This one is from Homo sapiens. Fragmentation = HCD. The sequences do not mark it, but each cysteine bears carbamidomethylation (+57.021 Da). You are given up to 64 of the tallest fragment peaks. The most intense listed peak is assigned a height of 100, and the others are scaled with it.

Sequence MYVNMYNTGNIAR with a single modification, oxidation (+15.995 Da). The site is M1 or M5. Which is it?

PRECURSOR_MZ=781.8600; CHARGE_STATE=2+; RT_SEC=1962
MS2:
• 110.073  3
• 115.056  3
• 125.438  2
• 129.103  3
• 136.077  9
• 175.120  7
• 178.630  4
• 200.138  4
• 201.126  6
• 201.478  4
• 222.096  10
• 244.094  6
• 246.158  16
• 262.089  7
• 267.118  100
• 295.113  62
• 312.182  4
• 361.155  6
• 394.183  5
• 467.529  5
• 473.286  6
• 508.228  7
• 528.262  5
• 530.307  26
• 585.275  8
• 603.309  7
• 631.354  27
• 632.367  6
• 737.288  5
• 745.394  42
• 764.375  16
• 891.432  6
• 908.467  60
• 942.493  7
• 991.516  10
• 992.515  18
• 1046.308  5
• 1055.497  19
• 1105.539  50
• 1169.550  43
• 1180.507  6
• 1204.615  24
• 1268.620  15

b2 at 295.113, y9 at 1055.497 and y10 at 1169.550 can be matched with the modification on M5, but not with it on M1. The modification lies on M5, hence MYVNM(ox)YNTGNIAR.

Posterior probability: 90%
Fragment ions: 136.077 (imm(Y)) | 175.120 (y1) | 246.158 (y2) | 262.089 (internal NM(ox)) | 267.118 (a2) | 295.113 (b2) | 361.155 (internal VNM(ox)) | 394.183 (b3) | 473.286 (y4) | 508.228 (b4) | 528.262 (y9++) | 530.307 (y5) | 585.275 (y10++) | 631.354 (y6) | 745.394 (y7) | 891.432 (y8-NH3) | 908.467 (y8) | 1055.497 (y9) | 1105.539 (y10-CH4SO) | 1169.550 (y10) | 1204.615 (y11-CH4SO) | 1268.620 (y11)